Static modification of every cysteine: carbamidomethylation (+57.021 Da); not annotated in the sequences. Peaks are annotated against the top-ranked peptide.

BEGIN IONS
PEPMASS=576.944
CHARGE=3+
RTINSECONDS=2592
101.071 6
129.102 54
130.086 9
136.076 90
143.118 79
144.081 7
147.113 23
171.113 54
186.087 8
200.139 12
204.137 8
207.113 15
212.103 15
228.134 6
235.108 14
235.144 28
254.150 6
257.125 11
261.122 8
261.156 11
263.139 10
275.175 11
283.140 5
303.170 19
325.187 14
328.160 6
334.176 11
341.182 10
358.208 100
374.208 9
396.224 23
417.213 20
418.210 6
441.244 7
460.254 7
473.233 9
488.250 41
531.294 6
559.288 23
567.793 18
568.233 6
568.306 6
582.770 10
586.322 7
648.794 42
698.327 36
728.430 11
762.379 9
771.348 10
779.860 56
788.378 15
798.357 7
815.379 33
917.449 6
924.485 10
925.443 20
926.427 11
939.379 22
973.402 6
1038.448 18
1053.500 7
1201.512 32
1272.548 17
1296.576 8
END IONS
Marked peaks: y_1 +K 147.113 | y_2 +N 261.156 | y_3 +P 358.208 | y_4 +D 473.233 | y_5 +I 586.322 | y_7 +SD 788.378 | y_8 +H 925.443 | y_9 +Q 1053.500 | y_11 +DQ 1296.576 | y_11(2+) 648.794 | y_12(2+) +V 698.327 | y_13(2+) +Y 779.860 | y_14(2+) +A 815.379 | b_2 +VA 171.113 | b_3 +Y 334.176 | y_1-H2O 129.102 | y_1-NH3 130.086 | y_3-NH3 341.182 | y_5-H2O 568.306 | y_7-NH3 771.348 | y_10-NH3(2+) 582.770 | a_2 143.118 | internal AY-CO 207.113 | internal PN 212.103 | internal AY 235.108 | internal YV-CO 235.144 | internal QQ 257.125 | internal YV 263.139 | Q immonium 101.071 | Y immonium 136.076
Sequence: VAYVDQQHSDIDPNK - near certain
PTMs: none | Molecular formula: C74H113N21O27 | Theoretical neutral mass: 1727.8115 Da | Bond coverage: 12 of 14 | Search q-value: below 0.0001 | Protein's organism: Bacteroides intestinalis | Precursor neutral mass: 1727.810 Da | Order taken from the database: D5-Q6, S9-D10

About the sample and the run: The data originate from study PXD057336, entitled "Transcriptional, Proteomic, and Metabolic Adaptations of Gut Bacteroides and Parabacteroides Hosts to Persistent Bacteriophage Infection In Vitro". The digesting enzyme was trypsin. Instrument: Orbitrap Exploris 480, HCD.